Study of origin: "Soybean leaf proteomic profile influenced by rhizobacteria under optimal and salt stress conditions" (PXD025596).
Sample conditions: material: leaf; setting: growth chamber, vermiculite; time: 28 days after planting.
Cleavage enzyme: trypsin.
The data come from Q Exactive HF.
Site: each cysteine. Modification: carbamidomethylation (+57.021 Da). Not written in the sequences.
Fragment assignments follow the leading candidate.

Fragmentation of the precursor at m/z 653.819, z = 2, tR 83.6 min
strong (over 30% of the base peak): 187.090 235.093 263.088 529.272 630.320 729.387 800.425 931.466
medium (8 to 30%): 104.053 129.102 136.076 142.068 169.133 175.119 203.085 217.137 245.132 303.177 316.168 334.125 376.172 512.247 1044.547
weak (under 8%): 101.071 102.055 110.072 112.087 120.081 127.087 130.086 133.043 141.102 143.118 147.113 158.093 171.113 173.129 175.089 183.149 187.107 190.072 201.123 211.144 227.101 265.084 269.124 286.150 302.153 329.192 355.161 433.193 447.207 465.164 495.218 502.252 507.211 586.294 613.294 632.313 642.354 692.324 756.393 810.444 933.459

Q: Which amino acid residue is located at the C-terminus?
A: R, that is, arginine.

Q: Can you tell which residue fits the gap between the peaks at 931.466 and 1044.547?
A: With a residue mass of 113.084, leucine or isoleucine (L/I) matches the gap of 113.081.

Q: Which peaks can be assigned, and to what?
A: 101.071 [immonium Q], 102.055 [immonium E], 104.053 [immonium M], 112.087 [immonium R-NH3], 143.118 [AV-CO internal], 158.093 [y1-NH3], 171.113 [AV internal], 173.129 [VT-CO internal], 175.089 [MA-CO internal], 175.119 [y1], 201.123 [VT internal], 203.085 [MA internal], 217.137 [MI-CO internal], 227.101 [PE internal], 235.093 [a2], 245.132 [MI internal], 263.088 [b2], 286.150 [y2-NH3], 302.153 [MAV internal], 303.177 [y2], 316.168 [IMA internal], 355.161 [PEQ internal], 376.172 [b3], 447.207 [MIMA internal], 507.211 [b4], 512.247 [y4-NH3], 529.272 [y4], 613.294 [y5-NH3], 630.320 [y5], 729.387 [y6], 800.425 [y7], 931.466 [y8], 1044.547 [y9]

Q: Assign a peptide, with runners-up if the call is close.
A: MMIMAVTPEQR [confident]

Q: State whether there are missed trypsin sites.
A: No missed sites.

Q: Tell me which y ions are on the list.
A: y1, y2, y4, y5, y6, y7, y8 and y9.

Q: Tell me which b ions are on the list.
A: b2, b3 and b4.

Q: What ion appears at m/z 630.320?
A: The ion y5 gives the peak at m/z 630.320; it corresponds to the last 5 residues (TPEQR), charge 1+.